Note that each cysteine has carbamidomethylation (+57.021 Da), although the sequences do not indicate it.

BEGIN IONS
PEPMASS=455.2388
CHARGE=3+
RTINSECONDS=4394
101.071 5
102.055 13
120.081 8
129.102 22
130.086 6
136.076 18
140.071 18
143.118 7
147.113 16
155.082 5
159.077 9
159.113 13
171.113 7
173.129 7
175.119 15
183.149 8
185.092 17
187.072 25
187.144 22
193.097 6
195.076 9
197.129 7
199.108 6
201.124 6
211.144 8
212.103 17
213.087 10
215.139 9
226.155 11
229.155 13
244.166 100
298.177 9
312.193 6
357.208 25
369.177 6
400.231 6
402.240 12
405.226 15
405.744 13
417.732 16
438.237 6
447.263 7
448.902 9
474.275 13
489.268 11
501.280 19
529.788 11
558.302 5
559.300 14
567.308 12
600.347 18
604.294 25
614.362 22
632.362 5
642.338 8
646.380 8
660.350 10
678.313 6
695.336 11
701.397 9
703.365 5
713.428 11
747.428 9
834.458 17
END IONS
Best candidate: ETGELSTEELKK 98%
Mass error: +4.9 ppm; Bonds covered: 6 of 11; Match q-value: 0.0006; Observed mass: 1362.695 Da
Fragment annotation:
- a1, 102.06
- y1-H2O, 129.10
- y1-NH3, 130.09
- y1, 147.11
- b2-H2O, 213.09
- y7²⁺, 417.73
- y8²⁺, 474.28
- y9-H2O²⁺, 529.79
- y10-H2O²⁺, 558.30
- y10²⁺, 567.31
- y5, 646.38
- y6, 747.43
- y7, 834.46
Likely also present: RTFPGTVDSPGTK, 3+, precursor 454.91. Ions: b3 405.23, y5 489.27, b5 559.30, y6 604.29, b6 660.35, y7 703.37

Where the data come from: Conditions of this sample: organism: Synechococcus; treatment: cyanophage infection. Proteins were proteolysed with trypsin. Mass spectrometer Q Exactive, fragmentation HCD.